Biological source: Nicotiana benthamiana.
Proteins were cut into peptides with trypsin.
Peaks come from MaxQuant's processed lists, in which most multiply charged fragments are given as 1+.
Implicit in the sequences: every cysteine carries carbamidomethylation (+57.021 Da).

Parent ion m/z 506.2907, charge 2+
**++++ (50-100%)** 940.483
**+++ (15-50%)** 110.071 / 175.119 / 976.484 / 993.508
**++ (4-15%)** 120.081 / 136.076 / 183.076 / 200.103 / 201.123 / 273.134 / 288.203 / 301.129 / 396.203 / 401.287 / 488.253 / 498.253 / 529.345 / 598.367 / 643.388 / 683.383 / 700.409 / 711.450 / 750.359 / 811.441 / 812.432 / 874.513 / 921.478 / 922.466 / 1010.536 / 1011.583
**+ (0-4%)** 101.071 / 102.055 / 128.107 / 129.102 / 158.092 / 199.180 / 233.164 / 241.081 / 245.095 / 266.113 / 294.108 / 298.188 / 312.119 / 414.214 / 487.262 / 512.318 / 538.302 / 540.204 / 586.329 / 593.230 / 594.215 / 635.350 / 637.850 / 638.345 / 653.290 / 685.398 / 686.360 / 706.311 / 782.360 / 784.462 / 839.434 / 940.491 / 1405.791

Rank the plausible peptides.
{"HYLPNIVR": "98%"}

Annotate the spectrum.
- y(1), 175.119
- y(5), 598.367
- y(6), 711.450
- y(7), 874.513
- b(2), 301.129
- b(3), 414.214
- y(1)-NH3, 158.092
- b(3)-H2O, 396.203
- a(2), 273.134
- int(YLPN), 488.253
- immonium H, 110.071
- immonium Y, 136.076

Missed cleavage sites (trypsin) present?
No missed sites.